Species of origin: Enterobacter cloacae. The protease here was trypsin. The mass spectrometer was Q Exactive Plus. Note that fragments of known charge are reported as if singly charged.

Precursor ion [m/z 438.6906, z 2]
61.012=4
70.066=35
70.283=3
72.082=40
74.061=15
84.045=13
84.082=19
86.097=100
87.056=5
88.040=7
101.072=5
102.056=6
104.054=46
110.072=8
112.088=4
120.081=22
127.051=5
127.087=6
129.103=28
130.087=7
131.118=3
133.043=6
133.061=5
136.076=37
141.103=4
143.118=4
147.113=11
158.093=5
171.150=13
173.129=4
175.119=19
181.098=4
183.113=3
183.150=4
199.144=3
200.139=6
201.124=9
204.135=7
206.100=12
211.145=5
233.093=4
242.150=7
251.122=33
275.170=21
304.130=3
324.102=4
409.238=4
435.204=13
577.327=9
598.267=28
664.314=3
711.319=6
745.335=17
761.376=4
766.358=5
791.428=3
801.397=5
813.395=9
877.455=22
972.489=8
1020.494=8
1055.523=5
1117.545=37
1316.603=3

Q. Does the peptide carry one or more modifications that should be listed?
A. Yes, as follows: carbamidomethylation on C4.

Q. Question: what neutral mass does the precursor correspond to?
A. 875.367 Da; that is (m/z − 1.00728) times 2.

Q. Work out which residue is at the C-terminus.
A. That is lysine (K).

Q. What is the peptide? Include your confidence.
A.
1. MFYC[Carbamidomethyl]AGK (0.99)

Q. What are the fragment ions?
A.
147.113  y1 +K
204.135  y2 +G
275.170  y3 +A
435.204  y4 +C[Carbamidomethyl]
598.267  y5 +Y
745.335  y6 +F
129.103  y1-H2O
130.087  y1-NH3
251.122  a2
84.082  imm K-NH3
104.054  imm M
120.081  imm F
133.043  imm C(cam)
136.076  imm Y

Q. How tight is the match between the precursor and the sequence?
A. m/z (calc) = 438.6908; error = -0.4 ppm.

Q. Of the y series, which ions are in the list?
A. y1, y2, y3, y4, y5 and y6.

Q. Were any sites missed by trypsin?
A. No missed sites.

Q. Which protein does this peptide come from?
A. Arabinose 5-phosphate isomerase (WP5S18C02_43870, A0A6S5JRB7), residues 45 to 51; number of other genes with the same peptide: 3.